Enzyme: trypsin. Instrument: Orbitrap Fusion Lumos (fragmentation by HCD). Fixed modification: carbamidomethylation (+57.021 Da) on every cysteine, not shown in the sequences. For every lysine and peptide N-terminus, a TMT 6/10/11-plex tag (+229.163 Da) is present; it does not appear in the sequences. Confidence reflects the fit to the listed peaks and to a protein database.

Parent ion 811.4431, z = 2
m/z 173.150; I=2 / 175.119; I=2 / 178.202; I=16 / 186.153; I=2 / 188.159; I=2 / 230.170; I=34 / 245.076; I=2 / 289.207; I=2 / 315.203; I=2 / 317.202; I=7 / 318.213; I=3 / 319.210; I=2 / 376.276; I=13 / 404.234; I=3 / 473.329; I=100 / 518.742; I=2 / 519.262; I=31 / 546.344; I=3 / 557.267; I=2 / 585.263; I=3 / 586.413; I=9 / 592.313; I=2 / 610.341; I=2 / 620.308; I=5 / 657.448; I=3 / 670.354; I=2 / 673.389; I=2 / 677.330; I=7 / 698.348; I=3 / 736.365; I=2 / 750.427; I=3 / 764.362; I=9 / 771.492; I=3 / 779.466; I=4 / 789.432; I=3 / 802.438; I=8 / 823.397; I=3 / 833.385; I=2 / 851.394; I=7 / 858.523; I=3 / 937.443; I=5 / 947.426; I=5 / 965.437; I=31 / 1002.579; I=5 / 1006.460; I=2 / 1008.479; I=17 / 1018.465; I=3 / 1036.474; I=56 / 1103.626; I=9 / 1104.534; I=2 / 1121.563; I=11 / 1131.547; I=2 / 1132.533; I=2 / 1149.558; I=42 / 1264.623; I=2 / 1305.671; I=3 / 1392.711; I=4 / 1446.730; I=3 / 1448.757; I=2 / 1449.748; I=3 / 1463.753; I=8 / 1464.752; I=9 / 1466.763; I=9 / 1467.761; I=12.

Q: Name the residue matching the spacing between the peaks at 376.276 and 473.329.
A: A residue mass of 97.053, that of proline (P), matches the observed gap of 97.053.

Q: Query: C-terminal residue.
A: Lysine, written K.

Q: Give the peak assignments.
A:
230.170 tag ion
289.207 a1
317.202 b1
376.276 y1
404.234 b2
473.329 y2
519.262 b3
586.413 y3
592.313 a4
620.308 b4
657.448 y4
677.330 b5
736.365 a6
764.362 b6
771.492 y5
802.438 prec-H2O 2+
823.397 a7
833.385 b7-H2O
851.394 b7
858.523 y6
937.443 a8
947.426 b8-H2O
965.437 b8
1002.579 y8
1008.479 a9
1018.465 b9-H2O
1036.474 b9
1103.626 y9
1121.563 a10
1131.547 b10-H2O
1132.533 b10-NH3
1149.558 b10

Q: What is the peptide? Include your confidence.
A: SSDTGSSNALPK (firm, 99%)

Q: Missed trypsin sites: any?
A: There are none.

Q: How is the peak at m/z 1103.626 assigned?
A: The peak at m/z 1103.626 is y9: the last 9 residues (TGSSNALPK), charge 1+.

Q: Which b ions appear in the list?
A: b1, b2, b3, b4, b5, b6, b7, b8, b9 and b10.

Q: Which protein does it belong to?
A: Swi5-dependent recombination DNA repair protein 1 homolog (Sfr1, Q8BP27), residues 203 to 214.